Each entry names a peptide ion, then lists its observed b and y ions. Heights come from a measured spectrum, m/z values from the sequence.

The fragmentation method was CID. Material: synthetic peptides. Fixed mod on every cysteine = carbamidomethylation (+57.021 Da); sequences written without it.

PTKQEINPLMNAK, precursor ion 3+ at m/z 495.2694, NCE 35
```
- 673.370 [100] [y6]
- 337.189 [39] [y6^2+]
- 463.233 [37] [y4]
- 693.874 [24] [y12^2+]
- 787.413 [19] [y7]
- 349.198 [17] [b6^2+]
- 643.350 [16] [y11^2+]
- 697.388 [15] [b6]
- 394.210 [14] [y7^2+]
- 406.219 [13] [b7^2+]
- 576.317 [13] [y5]
- 811.431 [12] [b7]
- 454.745 [8] [b8^2+]
- 584.304 [8] [b5]
- 669.348 [7] [b12^2+]
- 332.193 [6] [y3]
- 455.261 [6] [b4]
- 633.829 [6] [b11^2+]
- 450.752 [5] [y8^2+]
- 511.287 [5] [b9^2+]
- 327.203 [4] [b3]
- 199.108 [3] [b2]
- 579.303 [3] [y10^2+]
- 147.113 [2] [y1]
- 218.150 [2] [y2]
- 228.134 [2] [b4^2+]
- 288.662 [2] [y5^2+]
- 515.273 [2] [y9^2+]
```

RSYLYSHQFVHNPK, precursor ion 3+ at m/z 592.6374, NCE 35
```
- 518.254 [100] [b8^2+]
- 741.404 [65] [y6]
- 766.886 [54] [y12^2+]
- 709.852 [41] [b11^2+]
- 770.383 [41] [b6]
- 641.322 [30] [b10^2+]
- 907.442 [30] [b7]
- 454.225 [27] [b7^2+]
- 869.463 [27] [y7]
- 495.267 [24] [y4]
- 244.166 [22] [y2]
- 683.351 [19] [b5]
- 358.208 [16] [y3]
- 520.288 [14] [b4]
- 547.281 [14] [y9^2+]
- 435.235 [8] [y7^2+]
- 503.764 [8] [y8^2+]
- 810.402 [8] [y13^2+]
- 1281.637 [8] [b10]
- 385.695 [5] [b6^2+]
- 628.812 [5] [y10^2+]
- 342.179 [3] [b5^2+]
- 371.206 [3] [y6^2+]
- 685.354 [3] [y11^2+]
- 815.400 [3] [b13^2+]
```

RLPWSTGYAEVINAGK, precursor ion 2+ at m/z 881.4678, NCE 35
```
- 1161.569 [100] [b10]
- 1373.721 [87] [b12]
- 1260.637 [86] [b11]
- 779.904 [43] [b14^2+]
- 1558.801 [38] [b14]
- 1487.764 [37] [b13]
- 1032.526 [35] [b9]
- 389.214 [31] [y4]
- 630.822 [30] [b11^2+]
- 961.489 [30] [b8]
- 601.367 [24] [y6]
- 1492.743 [24] [y14]
- 502.298 [21] [y5]
- 1615.823 [20] [b15]
- 1021.531 [17] [y10]
- 730.409 [16] [y7]
- 741.404 [16] [b6]
- 798.426 [16] [b7]
- 801.446 [16] [y8]
- 1209.611 [16] [y12]
- 687.364 [15] [b12^2+]
- 581.288 [14] [b10^2+]
- 803.417 [14] [y15^2+]
- 553.325 [13] [b4]
- 744.386 [12] [b13^2+]
- 808.415 [10] [b15^2+]
- 516.767 [9] [b9^2+]
- 275.171 [8] [y3]
- 1122.579 [7] [y11]
- 640.357 [6] [b5]
- 746.875 [6] [y14^2+]
- 1605.827 [6] [y15]
- 482.759 [5] [y9^2+]
- 561.793 [5] [y11^2+]
- 270.192 [3] [b2]
- 401.227 [2] [y8^2+]
- 964.510 [2] [y9]
- 367.245 [1] [b3]
- 511.269 [1] [y10^2+]
- 605.309 [1] [y12^2+]
```

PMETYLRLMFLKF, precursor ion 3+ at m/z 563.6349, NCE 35
```
- 730.902 [100] [y11^2+]
- 796.422 [55] [y12^2+]
- 641.820 [34] [b10^2+]
- 666.381 [23] [y10^2+]
- 698.362 [20] [b11^2+]
- 762.409 [12] [b12^2+]
- 446.223 [10] [b7^2+]
- 502.765 [10] [b8^2+]
- 358.143 [8] [b3]
- 229.101 [7] [b2]
- 294.181 [5] [y2]
- 534.325 [5] [y8^2+]
- 685.374 [5] [y5]
- 1282.632 [5] [b10]
- 459.191 [4] [b4]
- 568.286 [4] [b9^2+]
- 891.439 [4] [b7]
- 407.265 [3] [y3]
- 477.783 [3] [y7^2+]
- 615.857 [3] [y9^2+]
- 798.458 [3] [y6]
- 1135.564 [3] [b9]
- 1395.716 [3] [b11]
- 166.086 [2] [y1]
- 343.191 [2] [y5^2+]
- 622.254 [2] [b5]
- 1004.523 [2] [b8]
- 735.338 [1] [b6]
- 954.559 [1] [y7]
```

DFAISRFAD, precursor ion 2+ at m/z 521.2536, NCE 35
```
- 454.735 [100] [b8^2+]
- 595.283 [89] [y5]
- 447.224 [46] [b4]
- 334.140 [42] [b3]
- 708.367 [42] [y6]
- 779.405 [41] [y7]
- 263.103 [25] [b2]
- 908.462 [23] [b8]
- 837.425 [19] [b7]
- 690.357 [17] [b6]
- 419.216 [16] [b7^2+]
- 463.740 [16] [y8^2+]
- 508.251 [14] [y4]
- 390.206 [7] [y7^2+]
- 352.150 [6] [y3]
- 205.082 [5] [y2]
- 534.256 [5] [b5]
- 345.682 [2] [b6^2+]
- 354.687 [2] [y6^2+]
```

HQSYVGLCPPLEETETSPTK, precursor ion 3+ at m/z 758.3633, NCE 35
```
- 664.833 [100] [y12^2+]
- 945.425 [80] [b8]
- 691.332 [27] [b12^2+]
- 785.394 [27] [b7]
- 921.422 [27] [b16^2+]
- 1328.658 [24] [y12]
- 473.216 [22] [b8^2+]
- 432.245 [17] [y4]
- 672.310 [17] [b6]
- 744.848 [14] [y13^2+]
- 626.811 [11] [b11^2+]
- 801.390 [11] [y14^2+]
- 964.938 [9] [b17^2+]
- 615.289 [8] [b5]
- 892.426 [8] [y8]
- 1021.468 [8] [y9]
- 1063.989 [8] [b19^2+]
- 533.293 [6] [y5]
- 345.213 [5] [y3]
- 393.201 [5] [b7^2+]
- 870.898 [5] [b15^2+]
- 1004.483 [5] [y18^2+]
- 806.377 [4] [b14^2+]
- 446.717 [3] [y8^2+]
- 516.220 [3] [b4]
- 570.269 [3] [b10^2+]
- 662.336 [3] [y6]
- 829.901 [3] [y15^2+]
- 1231.605 [3] [y11]
- 266.125 [2] [b2]
- 521.742 [2] [b9^2+]
- 616.306 [2] [y11^2+]
- 1134.552 [2] [y10]
- 1252.614 [2] [b11]
```

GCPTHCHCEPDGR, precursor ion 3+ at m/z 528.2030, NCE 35
```
- 683.275 [100] [y11^2+]
- 676.234 [20] [b11^2+]
- 232.140 [8] [y2]
- 218.059 [6] [b2]
- 444.220 [6] [y4]
- 570.194 [5] [b9^2+]
- 584.225 [5] [y9^2+]
- 515.695 [4] [y8^2+]
- 505.673 [3] [b8^2+]
- 425.658 [2] [b7^2+]
- 573.263 [2] [y5]
- 634.748 [2] [y10^2+]
- 733.293 [2] [y6]
- 367.150 [1] [y6^2+]
- 850.308 [1] [b7]
```

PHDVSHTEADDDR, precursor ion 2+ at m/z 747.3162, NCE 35
```
- 698.790 [100] [y12^2+]
- 1259.513 [11] [y11]
- 1045.418 [10] [y9]
- 1204.487 [10] [b11]
- 630.260 [9] [y11^2+]
- 958.386 [9] [y8]
- 720.279 [8] [y6]
- 290.146 [7] [y2]
- 821.327 [6] [y7]
- 1089.460 [5] [b10]
- 1144.487 [5] [y10]
- 405.173 [4] [y3]
- 673.305 [4] [b6]
- 903.396 [4] [b8]
- 1319.513 [4] [b12]
- 235.119 [3] [b2]
- 520.200 [2] [y4]
- 591.237 [2] [y5]
- 350.146 [1] [b3]
```